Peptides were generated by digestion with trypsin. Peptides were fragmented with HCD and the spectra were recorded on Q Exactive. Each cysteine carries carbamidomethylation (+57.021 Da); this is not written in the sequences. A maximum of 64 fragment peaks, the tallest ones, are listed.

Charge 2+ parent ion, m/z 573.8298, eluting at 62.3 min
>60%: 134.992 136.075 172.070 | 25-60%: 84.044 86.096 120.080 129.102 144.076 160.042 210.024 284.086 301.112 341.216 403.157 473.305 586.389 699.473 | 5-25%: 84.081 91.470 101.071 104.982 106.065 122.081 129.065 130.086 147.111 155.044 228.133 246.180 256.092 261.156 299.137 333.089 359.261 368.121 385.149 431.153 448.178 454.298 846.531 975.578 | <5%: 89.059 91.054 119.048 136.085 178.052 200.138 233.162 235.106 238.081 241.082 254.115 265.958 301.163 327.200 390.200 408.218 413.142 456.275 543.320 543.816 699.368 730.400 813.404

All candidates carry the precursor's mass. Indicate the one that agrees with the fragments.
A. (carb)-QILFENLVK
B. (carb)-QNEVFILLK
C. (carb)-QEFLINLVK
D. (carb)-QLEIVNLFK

Choose C, (carb)-QEFLINLVK.

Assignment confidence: 85%
Assignments: 84.044 = imm. E-H2O; 84.081 = imm. K-NH3; 86.096 = imm. L/I; 101.071 = imm. Q; 120.080 = imm. F; 129.102 = y1-H2O; 130.086 = y1-NH3; 144.076 = a1; 147.111 = y1; 172.070 = b1; 200.138 = IN-CO internal; 228.133 = IN internal; 233.162 = FL-CO internal; 246.180 = y2; 261.156 = FL internal; 284.086 = b2-NH3; 301.112 = b2; 327.200 = NLV internal; 341.216 = LIN internal; 359.261 = y3; 390.200 = EFL internal; 431.153 = b3-NH3; 448.178 = b3; 454.298 = LINL internal; 456.275 = y4-NH3; 473.305 = y4; 586.389 = y5; 699.473 = y6; 846.531 = y7; 975.578 = y8